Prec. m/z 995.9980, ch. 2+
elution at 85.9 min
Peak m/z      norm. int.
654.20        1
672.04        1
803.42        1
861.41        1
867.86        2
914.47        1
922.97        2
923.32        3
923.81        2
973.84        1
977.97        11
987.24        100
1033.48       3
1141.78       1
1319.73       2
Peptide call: EQEGIDELTDEHHLVVK (prob. 0.90)
Formula: C85H135N23O32 | Monoisotopic mass: 1989.9643 Da | Error: +8.6 ppm | Bond coverage: 3 of 16 | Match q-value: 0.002 | Protein match: Sulfur relay protein, TusE/DsrC/DsvC family (dsmv_0536, S7TGE7) | Order taken from the database: E1-D6, E7-L8, T9-D10, E11-K17
Peak labels: 861.41 [y7], 1319.73 [y11], 914.47 [b8], 987.24 [prec-18^2]

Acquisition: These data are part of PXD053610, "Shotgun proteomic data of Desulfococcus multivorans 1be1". Organism(s): Desulfococcus multivorans DSM 2059. Cell pellets lysed in urea/thiourea buffer, reduced (DTT), alkylated (iodoacetamide), trypsin in-solution digest; nanoLC trap-column with 25 cm C18, 240-min gradient; captive spray ESI, amaZon speed ETD ion trap, positive mode, top-20 MS/MS. Sample conditions: strain: 1be1 (DSM 2059); material: cells; extract: whole-cell lysate, tryptic digest (soluble proteins, shotgun). Enzyme: trypsin. Note that the instrument was Bruker Daltonics amaZon series. Fragments were measured at unit resolution, so match them within 0.5 m/z.